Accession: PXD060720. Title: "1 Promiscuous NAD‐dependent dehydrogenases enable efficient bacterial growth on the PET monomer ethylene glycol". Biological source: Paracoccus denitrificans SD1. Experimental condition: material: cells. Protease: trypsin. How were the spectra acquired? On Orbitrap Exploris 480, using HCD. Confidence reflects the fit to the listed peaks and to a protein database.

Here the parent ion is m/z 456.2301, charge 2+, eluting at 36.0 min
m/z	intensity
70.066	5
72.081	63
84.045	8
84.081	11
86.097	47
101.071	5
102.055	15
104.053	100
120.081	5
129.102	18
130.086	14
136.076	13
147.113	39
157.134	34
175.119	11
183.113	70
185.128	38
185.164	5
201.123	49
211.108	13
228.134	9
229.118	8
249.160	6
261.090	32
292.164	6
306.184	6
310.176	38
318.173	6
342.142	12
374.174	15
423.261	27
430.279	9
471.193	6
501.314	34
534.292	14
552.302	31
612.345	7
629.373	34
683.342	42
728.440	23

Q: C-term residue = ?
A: K, that is, lysine.

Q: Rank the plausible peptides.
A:
1. EVMELYK, very high, 99%

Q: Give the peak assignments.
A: 72.081 = imm. V | 84.045 = imm. E-H2O | 84.081 = imm. K-NH3 | 86.097 = imm. L/I | 102.055 = a1 | 104.053 = imm. M | 129.102 = y1-H2O | 130.086 = y1-NH3 | 136.076 = imm. Y | 147.113 = y1 | 201.123 = a2 | 211.108 = b2-H2O | 229.118 = b2 | 261.090 = ME internal | 292.164 = y2-H2O | 310.176 = y2 | 374.174 = MEL internal | 423.261 = y3 | 471.193 = b4-H2O | 534.292 = y4-H2O | 552.302 = y4 | 683.342 = y5
Probable second peptide in the scan: ALVQAAALR, charge 2, m/z 456.78; its peaks: 175.119 = y1 | 185.128 = b2 | 430.279 = y4 | 501.314 = y5 | 629.373 = y6 | 728.440 = y7